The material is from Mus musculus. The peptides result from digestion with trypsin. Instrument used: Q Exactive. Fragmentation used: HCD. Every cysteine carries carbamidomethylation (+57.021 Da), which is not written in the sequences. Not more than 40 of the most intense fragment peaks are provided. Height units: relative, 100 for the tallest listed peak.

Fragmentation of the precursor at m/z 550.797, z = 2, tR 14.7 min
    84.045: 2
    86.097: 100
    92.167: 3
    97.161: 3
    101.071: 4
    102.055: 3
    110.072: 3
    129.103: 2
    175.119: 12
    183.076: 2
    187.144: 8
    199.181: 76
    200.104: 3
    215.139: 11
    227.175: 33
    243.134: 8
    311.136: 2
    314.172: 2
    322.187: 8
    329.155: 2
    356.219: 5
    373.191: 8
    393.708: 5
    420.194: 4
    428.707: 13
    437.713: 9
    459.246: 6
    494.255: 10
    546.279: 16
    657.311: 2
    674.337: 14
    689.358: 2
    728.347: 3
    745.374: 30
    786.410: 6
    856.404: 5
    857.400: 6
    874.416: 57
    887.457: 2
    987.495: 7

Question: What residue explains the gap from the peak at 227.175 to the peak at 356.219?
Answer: With a residue mass of 129.043, glutamate (E) matches the gap of 129.044.

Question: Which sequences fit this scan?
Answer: LLEAQSHFR
Probability correct: 0.99

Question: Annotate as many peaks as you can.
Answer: 84.05 (imm(E-H2O)), 86.10 (imm(L/I)), 101.07 (imm(Q)), 102.06 (imm(E)), 110.07 (imm(H)), 175.12 (y1), 199.18 (a2), 200.10 (int(AQ)), 215.14 (int(LE-CO)), 227.18 (b2), 243.13 (int(LE)), 314.17 (int(LEA)), 322.19 (y2), 329.16 (y5-NH3^2), 356.22 (b3), 373.19 (y6^2), 428.71 (y7-H2O^2), 437.71 (y7^2), 459.25 (y3), 494.26 (y8^2), 546.28 (y4), 657.31 (y5-NH3), 674.34 (y5), 728.35 (y6-NH3), 745.37 (y6), 856.40 (y7-H2O), 874.42 (y7), 987.50 (y8)

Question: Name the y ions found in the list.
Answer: y1, y2, y3, y4, y5, y6, y7 and y8.

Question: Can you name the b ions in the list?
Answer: b2 and b3.

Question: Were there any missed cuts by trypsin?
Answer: No, none.

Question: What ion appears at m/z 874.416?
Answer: Ion y7 is the peak at m/z 874.416: the last 7 residues (EAQSHFR), charge 1+.